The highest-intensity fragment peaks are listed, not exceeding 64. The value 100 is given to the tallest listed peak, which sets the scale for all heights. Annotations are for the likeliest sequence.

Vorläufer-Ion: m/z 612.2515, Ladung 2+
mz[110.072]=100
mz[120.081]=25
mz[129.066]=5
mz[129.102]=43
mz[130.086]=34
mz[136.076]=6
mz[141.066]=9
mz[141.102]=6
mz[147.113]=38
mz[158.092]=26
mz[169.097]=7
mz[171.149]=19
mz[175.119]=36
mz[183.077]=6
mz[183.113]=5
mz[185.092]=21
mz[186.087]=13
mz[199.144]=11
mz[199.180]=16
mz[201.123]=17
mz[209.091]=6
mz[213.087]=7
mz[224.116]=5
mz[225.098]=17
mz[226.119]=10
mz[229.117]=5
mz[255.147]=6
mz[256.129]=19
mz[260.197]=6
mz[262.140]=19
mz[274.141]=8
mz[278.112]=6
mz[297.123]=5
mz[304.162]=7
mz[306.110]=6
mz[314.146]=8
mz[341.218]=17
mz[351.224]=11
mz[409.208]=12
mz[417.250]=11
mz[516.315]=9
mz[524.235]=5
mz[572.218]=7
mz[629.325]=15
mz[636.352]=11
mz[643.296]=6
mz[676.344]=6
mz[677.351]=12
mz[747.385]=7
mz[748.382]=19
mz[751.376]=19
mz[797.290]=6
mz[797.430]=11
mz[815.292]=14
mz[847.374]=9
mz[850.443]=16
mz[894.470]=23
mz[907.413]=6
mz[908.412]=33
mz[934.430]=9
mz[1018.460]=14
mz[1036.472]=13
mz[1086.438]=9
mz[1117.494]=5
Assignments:
* 147.113 = y1
* 262.140 = y2
* 409.208 = y3
* 524.235 = y4
* 1086.438 = y8
* 225.098 = b2
* 815.292 = b6
* 129.102 = y1-H2O
* 130.086 = y1-NH3
* 797.290 = b6-H2O
* 110.072 = Imm-H
* 120.081 = Imm-F
Candidate peptides:
#1 HSW(+31.99)EQDFDK (very likely, 85%)
Modified residues: dioxidation on W3
Formula: C53H70N14O20
Theoretical neutral mass: 1222.4891 Da
Error: -0.5 ppm
Precursor neutral mass: 1222.488 Da
Residues whose order the peaks leave open: W3-Q5

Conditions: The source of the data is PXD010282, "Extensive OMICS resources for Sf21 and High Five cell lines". The study covers Spodoptera frugiperda and Trichoplusia ni. Conditions of this sample: strain: Sf21; material: cells; extract: tryptic peptides, high pH reversed-phase prefractionated; method: MaxQuant Andromeda peak list, HCD FTMS. The digesting enzyme was trypsin. Multiply charged fragments may be listed at their singly charged m/z, since the data were charge-deconvoluted.